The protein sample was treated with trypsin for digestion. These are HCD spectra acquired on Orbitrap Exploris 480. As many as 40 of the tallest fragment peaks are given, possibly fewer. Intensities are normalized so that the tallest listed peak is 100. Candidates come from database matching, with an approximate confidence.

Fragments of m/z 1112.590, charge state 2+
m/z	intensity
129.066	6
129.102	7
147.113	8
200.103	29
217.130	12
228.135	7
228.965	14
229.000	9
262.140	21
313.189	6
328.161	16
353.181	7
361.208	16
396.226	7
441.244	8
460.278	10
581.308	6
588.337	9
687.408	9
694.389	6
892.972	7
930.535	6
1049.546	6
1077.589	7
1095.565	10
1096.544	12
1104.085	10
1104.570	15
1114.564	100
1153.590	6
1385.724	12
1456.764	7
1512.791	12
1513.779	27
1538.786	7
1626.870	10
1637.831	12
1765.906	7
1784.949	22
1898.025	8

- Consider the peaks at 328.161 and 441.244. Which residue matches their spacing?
  The interval measures 113.083 and matches leucine or isoleucine (L/I), residue mass 113.084.

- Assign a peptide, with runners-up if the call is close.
  GAAQLGTLGAGNHFLEVQVVDK
ID confidence: 0.99

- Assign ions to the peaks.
  147.11 → y1
262.14 → y2
361.21 → y3
460.28 → y4
588.34 → y5
687.41 → y6
1512.79 → y14
129.07 → b2
200.10 → b3
328.16 → b4
441.24 → b5
129.10 → y1-H2O
1765.91 → y17-H2O
581.31 → b7-H2O
694.39 → b8-H2O
1104.09 → precursor-NH3^2
313.19 → internal AQL

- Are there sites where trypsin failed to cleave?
  The peptide contains none.

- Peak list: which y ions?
  y1, y2, y3, y4, y5, y6 and y14.

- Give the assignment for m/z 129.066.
  Ion b2 is the peak at m/z 129.066: the first 2 residues (GA), charge 1+.